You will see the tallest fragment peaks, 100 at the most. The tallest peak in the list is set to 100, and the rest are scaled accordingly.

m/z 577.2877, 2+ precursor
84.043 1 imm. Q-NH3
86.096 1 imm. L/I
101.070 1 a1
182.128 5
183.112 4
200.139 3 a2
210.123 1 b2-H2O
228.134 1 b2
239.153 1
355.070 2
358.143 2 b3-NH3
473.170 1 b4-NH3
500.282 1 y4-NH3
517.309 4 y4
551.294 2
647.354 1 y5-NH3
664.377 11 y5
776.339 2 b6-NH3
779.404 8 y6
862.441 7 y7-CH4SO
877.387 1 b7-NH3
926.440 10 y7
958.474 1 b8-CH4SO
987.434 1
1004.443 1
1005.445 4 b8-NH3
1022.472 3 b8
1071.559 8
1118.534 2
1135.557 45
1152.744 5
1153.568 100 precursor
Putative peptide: QVM(ox)DFRTQL [secure]
Chemical formula: C49H80N14O16S; Error: +1.0 ppm; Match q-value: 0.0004; Protein match: Glutathione S-transferase Mu 3 (GSTM3, P21266); Species: Homo sapiens; Precursor neutral mass: 1152.561 Da; Order not fixed by the main ion series: Q1-V2, R6-Q8

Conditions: The sample under study is from Homo sapiens. Sample details: run type: fraction series; strain: SK-N-MC expressing HLA-A*02:01; material: cells; health: Ewing sarcoma; treatment: untreated; extract: HLA class I peptides (bb7.2 immunoprecipitation); fraction: 2. Prep note: protease digestion skipped. Spectra from Orbitrap Fusion.